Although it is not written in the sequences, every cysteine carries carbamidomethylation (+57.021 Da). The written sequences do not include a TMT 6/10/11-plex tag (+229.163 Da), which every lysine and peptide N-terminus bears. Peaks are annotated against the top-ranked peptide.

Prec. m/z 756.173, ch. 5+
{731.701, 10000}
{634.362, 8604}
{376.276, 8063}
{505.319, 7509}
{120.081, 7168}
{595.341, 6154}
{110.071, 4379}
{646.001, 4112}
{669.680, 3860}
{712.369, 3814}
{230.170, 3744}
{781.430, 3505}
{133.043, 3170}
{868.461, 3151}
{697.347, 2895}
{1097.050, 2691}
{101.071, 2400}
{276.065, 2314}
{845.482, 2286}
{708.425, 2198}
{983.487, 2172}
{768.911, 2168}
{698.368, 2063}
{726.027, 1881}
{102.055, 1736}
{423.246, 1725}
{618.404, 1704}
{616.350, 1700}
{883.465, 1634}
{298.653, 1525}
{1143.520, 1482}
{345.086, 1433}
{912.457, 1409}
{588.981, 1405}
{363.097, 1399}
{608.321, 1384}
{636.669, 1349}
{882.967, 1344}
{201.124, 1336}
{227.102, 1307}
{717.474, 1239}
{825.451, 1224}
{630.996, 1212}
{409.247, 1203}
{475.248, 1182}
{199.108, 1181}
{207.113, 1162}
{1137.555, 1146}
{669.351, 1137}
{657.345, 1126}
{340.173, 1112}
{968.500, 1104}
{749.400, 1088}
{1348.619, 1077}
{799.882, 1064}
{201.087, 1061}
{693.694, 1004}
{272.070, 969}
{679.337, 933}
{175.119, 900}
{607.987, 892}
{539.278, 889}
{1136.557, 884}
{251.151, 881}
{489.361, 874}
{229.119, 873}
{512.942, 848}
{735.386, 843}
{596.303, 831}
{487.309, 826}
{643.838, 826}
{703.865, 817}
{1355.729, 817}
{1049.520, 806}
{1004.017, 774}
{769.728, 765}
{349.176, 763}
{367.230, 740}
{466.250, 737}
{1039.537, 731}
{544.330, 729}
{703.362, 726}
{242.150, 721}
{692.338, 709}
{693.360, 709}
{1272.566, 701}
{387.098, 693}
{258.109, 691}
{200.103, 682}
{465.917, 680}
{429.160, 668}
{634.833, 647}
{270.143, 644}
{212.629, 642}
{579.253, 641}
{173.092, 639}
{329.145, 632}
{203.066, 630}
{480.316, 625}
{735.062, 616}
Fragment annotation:
* 376.28 = y(1)+
* 505.32 = y(2)+
* 634.36 = y(3)+
* 781.43 = y(4)+
* 868.46 = y(5)+
* 983.49 = y(6)+
* 1143.52 = y(7)+
* 1272.57 = y(8)+
* 367.23 = b(1)+
* 480.32 = b(2)+
* 595.34 = b(3)+
* 708.43 = b(4)+
* 845.48 = b(5)+
* 423.25 = b(5)++
* 643.84 = b(9)++
* 712.37 = b(10)++
* 475.25 = b(10)+++
* 768.91 = b(11)++
* 512.94 = b(11)+++
* 825.45 = b(12)++
* 882.97 = b(13)++
* 588.98 = b(13)+++
* 607.99 = b(14)+++
* 968.50 = b(15)++
* 646.00 = b(15)+++
* 1004.02 = b(16)++
* 669.68 = b(16)+++
* 1039.54 = b(17)++
* 693.36 = b(17)+++
* 1097.05 = b(18)++
* 731.70 = b(18)+++
* 487.31 = y(2)-H2O+
* 616.35 = y(3)-H2O+
* 634.83 = b(9)-H2O++
* 703.36 = b(10)-H2O++
* 173.09 = int. AE-CO
* 199.11 = int. PE-CO
* 200.10 = int. QA
* 201.09 = int. AE
* 201.12 = int. ID-CO
* 203.07 = int. DS
* 227.10 = int. PE
* 229.12 = int. ID
* 242.15 = int. LQ
* 251.15 = int. IH
* 258.11 = int. AAD
* 276.07 = int. CD
* 329.15 = int. QAE
* 345.09 = int. CDS-H2O
* 363.10 = int. CDS
* 579.25 = int. PENTH
* 692.34 = int. PENTHI
* 101.07 = Q immonium
* 102.06 = E immonium
* 110.07 = H immonium
* 120.08 = F immonium
* 133.04 = C(cam) immonium
* 230.17 = whole tag
* 608.32 = b(14)+++ isotope
* 693.69 = b(17)+++ isotope
* 703.87 = b(10)-H2O++ isotope
* 883.47 = b(13)++ isotope
Putative peptide: HIDIHPENTHILDGNAADLQAECDSFEEK
Confidence: 0.99
Also possible: none
Share of listed intensity explained: 77%
Measured neutral mass: 3775.829 Da
Order not shown by the fragments: P6-T9, L19-A21

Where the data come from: The sample originates from Rattus norvegicus. Experimental condition: strain: INS-1E; material: cell lysate; medium: Krebs-Ringer bicarbonate HEPES buffer; extract: TiO2 phosphopeptide-enriched; multiplexed conditions: high glucose 16.7 mM and low glucose 2.5 mM at 5, 30 and 60 min. Peptides were generated by digestion with trypsin. These spectra were measured on LTQ Orbitrap Elite.